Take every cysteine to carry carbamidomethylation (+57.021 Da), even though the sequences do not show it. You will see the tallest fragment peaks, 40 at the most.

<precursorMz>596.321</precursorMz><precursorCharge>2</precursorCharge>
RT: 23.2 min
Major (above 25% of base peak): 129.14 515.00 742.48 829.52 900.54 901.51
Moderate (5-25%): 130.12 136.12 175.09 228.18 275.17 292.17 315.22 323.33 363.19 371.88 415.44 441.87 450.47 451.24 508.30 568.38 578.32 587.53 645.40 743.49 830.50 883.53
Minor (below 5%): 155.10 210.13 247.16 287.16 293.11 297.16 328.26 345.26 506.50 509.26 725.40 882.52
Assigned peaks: y1 = 175.09 | y4 = 508.30 | y5 = 645.40 | y5++ = 323.33 | y6 = 742.48 | y6++ = 371.88 | y7 = 829.52 | y7++ = 415.44 | y8 = 900.54 | y9++ = 515.00 | b2 = 292.17 | b3 = 363.19 | y6-NH3 = 725.40 | y8-H2O = 882.52 | y8-NH3 = 883.53 | y8-H2O++ = 441.87 | b2-NH3 = 275.17 | b3-H2O = 345.26 | precursor-H2O++ = 587.53 | y4 iso1 = 509.26 | y6 iso1 = 743.49 | y7 iso1 = 830.50 | y8 iso1 = 901.51
Assignment: YKASPHGYIR
Probability correct: 0.99
Modified residues: none
Chemical formula: C55H82N16O14
Explained intensity: 71%
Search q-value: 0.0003
Protein: Uncharacterized protein (30M24.380, Q586P5)
Position in protein: 1081-1090
Organism: Trypanosoma brucei
Measured neutral mass: 1190.627 Da

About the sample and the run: The sample was taken from Trypanosoma brucei. Sample conditions: strain: procyclic form 29-13; material: mitochondrial extract; extract: streptavidin pulldown of biotinylated proteins; genotype: RESC8-TurboID, RESC14 RNAi. Digestion of the proteins employed trypsin. Run on Orbitrap Fusion Lumos, fragmented with HCD. The fragment scans are low resolution (about ±0.5 m/z).